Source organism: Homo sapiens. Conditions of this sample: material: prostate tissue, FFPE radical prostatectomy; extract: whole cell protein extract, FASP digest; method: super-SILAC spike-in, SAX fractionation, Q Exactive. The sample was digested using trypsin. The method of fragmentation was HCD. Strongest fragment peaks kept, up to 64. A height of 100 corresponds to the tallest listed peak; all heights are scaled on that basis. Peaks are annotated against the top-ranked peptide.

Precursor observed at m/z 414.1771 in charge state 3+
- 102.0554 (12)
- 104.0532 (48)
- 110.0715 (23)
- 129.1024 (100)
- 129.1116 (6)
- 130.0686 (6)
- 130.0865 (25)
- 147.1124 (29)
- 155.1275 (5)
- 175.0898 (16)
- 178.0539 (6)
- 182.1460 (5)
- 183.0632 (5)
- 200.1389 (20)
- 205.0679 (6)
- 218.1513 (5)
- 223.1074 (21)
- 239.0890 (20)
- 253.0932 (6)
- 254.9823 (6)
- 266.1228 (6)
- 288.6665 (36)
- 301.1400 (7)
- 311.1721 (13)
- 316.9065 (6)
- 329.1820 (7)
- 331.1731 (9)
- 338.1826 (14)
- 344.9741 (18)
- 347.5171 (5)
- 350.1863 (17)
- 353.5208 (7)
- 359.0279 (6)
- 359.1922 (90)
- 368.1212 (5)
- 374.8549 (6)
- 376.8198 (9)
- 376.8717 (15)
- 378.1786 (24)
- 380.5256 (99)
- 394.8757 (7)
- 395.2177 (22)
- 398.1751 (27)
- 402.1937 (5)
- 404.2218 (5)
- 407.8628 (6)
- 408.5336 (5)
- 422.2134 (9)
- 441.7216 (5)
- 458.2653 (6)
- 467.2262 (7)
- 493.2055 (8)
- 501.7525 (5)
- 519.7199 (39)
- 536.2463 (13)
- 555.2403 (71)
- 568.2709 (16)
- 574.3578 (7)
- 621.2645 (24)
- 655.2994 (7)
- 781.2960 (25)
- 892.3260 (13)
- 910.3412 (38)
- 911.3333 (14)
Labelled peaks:
147.1124: y1
218.1513: y2
378.1786: y3
493.2055: y4
621.2645: y6
781.2960: y7
910.3412: y8
519.7199: y9^2
555.2403: y10^2
129.1024: y1-18
130.0865: y1-17
200.1389: y2-18
892.3260: y8-18
175.0898: a2
311.1721: internal-AKE-18
329.1820: internal-AKE
102.0554: imm(E)
104.0532: imm(M)
Leading candidate: MAKEC[Carbamidomethyl]GADC[Carbamidomethyl]AK [almost certain, 99%]
Modified residues: carbamidomethylation on C5 and carbamidomethylation on C9
Chemical formula: C47H81N15O18S3
Mass error: +3.9 ppm
Intensity explained: 45%
Backbone bonds with an ion: 9 of 10
Source protein: N-acetylneuraminate-9-phosphate synthase (NANS, Q9NR45)
Residues: 42-52
Species: Homo sapiens
Neutral mass: 1239.509 Da
Order not shown by the fragments: G6-A7